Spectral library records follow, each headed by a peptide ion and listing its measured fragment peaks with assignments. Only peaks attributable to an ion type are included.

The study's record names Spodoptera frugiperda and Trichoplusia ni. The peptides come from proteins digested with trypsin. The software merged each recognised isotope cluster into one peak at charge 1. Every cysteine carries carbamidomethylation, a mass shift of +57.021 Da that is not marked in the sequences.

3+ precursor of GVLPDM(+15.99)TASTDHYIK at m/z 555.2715
110.072 42 immonium H
129.102 100 a2
130.087 23 y1-NH3
136.076 53 immonium Y
147.113 35 y1
157.097 34 b2
260.197 12 y2
270.181 8 b3
360.122 9 PDM(+15.99) internal
423.261 8 y3
560.323 14 y4
863.428 22 y7
1035.509 12 y9
1297.584 7 y11
1330.631 7 y12-CH4SO
1394.626 21 y12
How sure: near certain

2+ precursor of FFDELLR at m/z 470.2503
120.081 100 immonium F
158.092 3 y1-NH3
175.119 19 y1
199.180 2 LL-CO internal
227.175 2 LL internal
235.107 1 FD-CO internal
243.133 1 EL internal
245.076 5 DE internal
263.102 2 FD internal
267.149 20 a2
271.176 5 y2-NH3
288.202 4 y2
295.144 1 b2
358.160 4 DEL internal
384.260 2 y3-NH3
392.144 2 FDE internal
401.286 12 y3
512.318 2 y4-H2O
530.329 19 y4
645.355 31 y5
792.423 15 y6
How sure: near certain

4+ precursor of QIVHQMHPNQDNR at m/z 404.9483
110.072 100 immonium H
112.087 4 immonium R-NH3
158.093 6 y1-NH3
175.119 17 y1
184.108 5 PN-CO internal
209.141 3 VH-CO internal
212.103 9 PN internal
224.140 5 b2-H2O
235.119 4 HP internal
237.136 6 VH internal
266.125 6 HQ internal
272.135 9 y2-NH3
289.162 38 y2
397.165 5 HQM internal
461.254 5 b4-NH3
478.279 3 b4
515.222 5 y4-NH3
532.249 7 y4
588.329 9 b5-H2O
589.312 13 b5-NH3
629.265 8 y5-NH3
646.291 16 y5
720.358 7 b6-NH3
726.319 12 y6-NH3
743.343 24 y6
1067.513 4 b9-H2O
1259.542 4 y10-NH3
1276.568 5 y10
How sure: near certain